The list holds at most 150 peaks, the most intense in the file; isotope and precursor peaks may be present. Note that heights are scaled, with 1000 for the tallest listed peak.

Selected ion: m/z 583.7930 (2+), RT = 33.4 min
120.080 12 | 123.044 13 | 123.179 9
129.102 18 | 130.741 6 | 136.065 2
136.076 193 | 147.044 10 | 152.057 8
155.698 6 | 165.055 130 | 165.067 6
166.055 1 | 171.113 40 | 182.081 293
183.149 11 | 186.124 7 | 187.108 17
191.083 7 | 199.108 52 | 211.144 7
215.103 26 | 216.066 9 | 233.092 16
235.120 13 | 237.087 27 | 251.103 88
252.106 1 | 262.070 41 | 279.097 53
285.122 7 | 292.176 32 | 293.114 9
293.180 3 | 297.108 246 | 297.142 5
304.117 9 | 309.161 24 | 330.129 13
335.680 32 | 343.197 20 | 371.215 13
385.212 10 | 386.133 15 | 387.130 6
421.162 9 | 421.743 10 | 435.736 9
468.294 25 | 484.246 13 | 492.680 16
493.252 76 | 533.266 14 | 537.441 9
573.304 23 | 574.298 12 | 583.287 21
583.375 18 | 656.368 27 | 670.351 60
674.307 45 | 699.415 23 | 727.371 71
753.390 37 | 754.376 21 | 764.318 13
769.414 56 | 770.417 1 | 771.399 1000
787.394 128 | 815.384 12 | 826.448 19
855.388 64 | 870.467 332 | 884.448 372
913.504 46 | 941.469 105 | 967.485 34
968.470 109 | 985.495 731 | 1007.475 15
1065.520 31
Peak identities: 182.081 (y1), 297.108 (y2), 855.388 (y7), 968.470 (y8), 1065.520 (y9), 533.266 (y9 2+), 199.108 (b2), 468.294 (b4), 656.368 (b6), 771.399 (b7), 870.467 (b8), 435.736 (b8 2+), 985.495 (b9), 493.252 (b9 2+), 279.097 (y2-H2O), 753.390 (b7-H2O), 754.376 (b7-NH3), 967.485 (b9-H2O), 484.246 (b9-H2O 2+), 171.113 (a2), 183.149 (internal-PI-CO), 187.108 (internal-DV-CO), 211.144 (internal-PI), 215.103 (internal-DV), 330.129 (internal-DVD), 670.351 (internal-PIRTSD), 136.076 (imm Y)
Best hit: TPIRTSDVDY (confidence 0.99)
Modifications: none
Chemical formula: C50H79N13O19
Monoisotopic mass: 1165.5615 Da
Intensity explained: 68%
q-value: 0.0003
Protein match: Poly [ADP-ribose] polymerase tankyrase-1 (TNKS, O95271)
Neutral mass: 1165.571 Da
Residues whose order the peaks leave open: T5-S6

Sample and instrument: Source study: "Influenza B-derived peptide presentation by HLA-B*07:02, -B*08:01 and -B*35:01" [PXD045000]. Organism of origin: Homo sapiens. Sample details: strain: C1R.B*35:01; material: B-lymphoblastoid cells; genotype: transfected with HLA-B*35:01; treatment: uninfected; extract: HLA class I peptides immunopurified with W6/32 antibody; fraction: pool 1. The peptides were analyzed without enzymatic digestion. The mass spectrometer used for acquisition was Q Exactive.